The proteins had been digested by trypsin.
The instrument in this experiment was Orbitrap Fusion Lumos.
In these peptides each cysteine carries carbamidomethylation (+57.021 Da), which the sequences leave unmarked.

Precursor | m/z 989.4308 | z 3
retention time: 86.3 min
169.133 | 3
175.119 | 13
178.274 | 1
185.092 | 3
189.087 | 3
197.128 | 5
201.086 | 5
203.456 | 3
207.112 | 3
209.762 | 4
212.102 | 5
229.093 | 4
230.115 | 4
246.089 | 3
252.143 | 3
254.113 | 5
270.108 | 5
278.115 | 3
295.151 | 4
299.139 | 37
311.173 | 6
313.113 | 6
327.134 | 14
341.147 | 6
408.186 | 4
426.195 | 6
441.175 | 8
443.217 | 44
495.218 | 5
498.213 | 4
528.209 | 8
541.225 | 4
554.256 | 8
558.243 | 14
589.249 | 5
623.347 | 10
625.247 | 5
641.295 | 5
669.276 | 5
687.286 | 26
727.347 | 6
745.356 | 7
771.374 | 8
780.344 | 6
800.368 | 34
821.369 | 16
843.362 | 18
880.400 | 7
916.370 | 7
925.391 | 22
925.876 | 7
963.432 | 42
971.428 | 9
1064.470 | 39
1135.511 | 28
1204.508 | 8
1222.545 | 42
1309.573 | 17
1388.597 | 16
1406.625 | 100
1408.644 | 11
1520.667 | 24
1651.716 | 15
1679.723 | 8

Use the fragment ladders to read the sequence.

The 3+ precursor at m/z 989.4308 corresponds to a neutral mass of 2965.271 Da.

Stepping through the y ions from the C-terminus, beginning from water plus a proton (19.018):
y1 175.119: +156.101 = R
y3 443.217: +268.098 = a gap (could be H + M, in either order)
y4 558.243: +115.026 = D
y5 687.286: +129.043 = E
y6 800.368: +113.082 = L/I
y7 963.432: +163.064 = Y
y8 1064.470: +101.038 = T
y9 1135.511: +71.041 = A
y10 1222.545: +87.034 = S
y11 1309.573: +87.028 = S
y12 1406.625: +97.052 = P
y13 1520.667: +114.042 = N
y14 1651.716: +131.049 = M
Gap from the last y ion to MH+: 1314.56 = a gap of unknown composition

b ladder (N-terminus first), start = proton (1.007):
b2 327.134: +326.127 = possibly Y + Y
b3 441.175: +114.041 = N
b4 528.209: +87.034 = S

Between the cleavages of b 528.209 and y 1651.716, by the precursor mass: 787.36 = a gap of unknown composition

From these steps alone: [326.127 Da]NS[787.36 Da]MNPSSATYLED[268.098 Da]R. Mass does not tell L from I, so L stands for either.

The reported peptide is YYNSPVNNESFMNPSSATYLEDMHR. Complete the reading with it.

326.127: YY, 326.127 by calculation
787.36: PVNNESF, 787.350 by calculation
268.098: MH, 268.099 by calculation
Total: 2965.265 Da calculated, 2965.271 Da from the precursor.

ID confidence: 0.99
Fragment annotation:
169.133 int(PV-28)
175.119 y1
185.092 int(SP)
197.128 int(PV)
212.102 int(NP)
229.093 int(NN)
246.089 int(MN)
295.151 y2-17
299.139 a2
311.173 int(PVN)
327.134 b2
426.195 y3-17
441.175 b3
443.217 y3
528.209 b4
541.225 y4-17
554.256 int(PVNNE)
558.243 y4
669.276 y5-18
687.286 y5
800.368 y6
963.432 y7
1064.470 y8
1135.511 y9
1222.545 y10
1309.573 y11
1406.625 y12
1520.667 y13
1651.716 y14